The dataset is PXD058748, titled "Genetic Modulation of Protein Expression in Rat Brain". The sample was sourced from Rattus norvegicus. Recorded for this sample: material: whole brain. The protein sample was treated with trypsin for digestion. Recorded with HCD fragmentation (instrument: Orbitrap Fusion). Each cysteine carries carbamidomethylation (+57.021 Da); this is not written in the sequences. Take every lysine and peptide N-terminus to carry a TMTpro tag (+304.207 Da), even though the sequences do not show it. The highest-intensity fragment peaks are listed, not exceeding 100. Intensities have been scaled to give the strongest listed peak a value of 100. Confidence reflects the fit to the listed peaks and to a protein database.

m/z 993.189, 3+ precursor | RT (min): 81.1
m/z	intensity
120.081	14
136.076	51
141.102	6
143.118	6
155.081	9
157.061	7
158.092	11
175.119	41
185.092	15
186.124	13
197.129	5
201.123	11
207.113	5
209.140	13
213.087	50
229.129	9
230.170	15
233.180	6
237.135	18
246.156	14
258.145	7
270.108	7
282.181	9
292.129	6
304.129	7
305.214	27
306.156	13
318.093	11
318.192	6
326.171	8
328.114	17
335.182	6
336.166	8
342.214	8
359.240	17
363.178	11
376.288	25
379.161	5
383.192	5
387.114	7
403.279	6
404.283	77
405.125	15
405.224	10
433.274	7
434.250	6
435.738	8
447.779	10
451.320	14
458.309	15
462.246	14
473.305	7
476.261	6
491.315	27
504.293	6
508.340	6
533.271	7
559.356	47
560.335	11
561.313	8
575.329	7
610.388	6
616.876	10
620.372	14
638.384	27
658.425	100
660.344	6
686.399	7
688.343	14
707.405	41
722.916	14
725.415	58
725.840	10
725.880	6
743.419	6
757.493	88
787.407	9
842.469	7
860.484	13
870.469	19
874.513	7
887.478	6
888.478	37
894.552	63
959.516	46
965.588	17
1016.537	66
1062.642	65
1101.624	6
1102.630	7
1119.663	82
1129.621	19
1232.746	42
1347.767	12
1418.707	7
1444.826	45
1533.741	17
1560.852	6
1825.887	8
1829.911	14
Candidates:
1. VSFSYAGLSSDDPDLGPAHVVTVIAR (confidence 99%)
Mods: only the fixed ones
Chemical formula: C127[13C]7H210N32[15N]2O42
Share of listed intensity explained: 84%
Bonds covered: 23 of 25
Protein's organism: Rattus norvegicus
Precursor neutral mass: 2976.545 Da
Annotated peaks: 120.081 imm. F, 136.076 imm. Y, 155.081 int. GP, 158.092 y1-NH3, 175.119 y1, 185.092 int. DP-CO, 201.123 int. LS, 209.140 int. HV-CO, 213.087 int. DP, 229.129 y2-NH3, 237.135 int. HV, 246.156 y2, 258.145 int. GLS, 292.129 int. YAG, 305.214 intact tag, 306.156 int. PAH, 318.093 int. SDD, 326.171 int. PDL, 328.114 int. DDP, 342.214 y3-NH3, 359.240 y3, 363.178 int. GPAH, 376.288 a1, 379.161 int. SYAG, 383.192 int. PDLG, 404.283 b1, 405.125 int. SSDD, 405.224 int. PAHV, 447.779 y8++, 458.309 y4, 473.305 b2-H2O, 491.315 b2, 504.293 int. PAHVV, 559.356 y5, 560.335 y11++, 610.388 a3, 616.876 y12++, 620.372 b3-H2O, 638.384 b3, 658.425 y6, 707.405 b4-H2O, 722.916 y14++, 725.415 b4, 757.493 y7, 860.484 a5, 870.469 b5-H2O, 888.478 b5, 894.552 y8, 959.516 b6, 965.588 y9, 1016.537 b7, 1062.642 y10, 1101.624 a8, 1102.630 y11-NH3, 1119.663 y11, 1129.621 b8, 1232.746 y12, 1347.767 y13, 1418.707 b11, 1444.826 y14, 1533.741 b12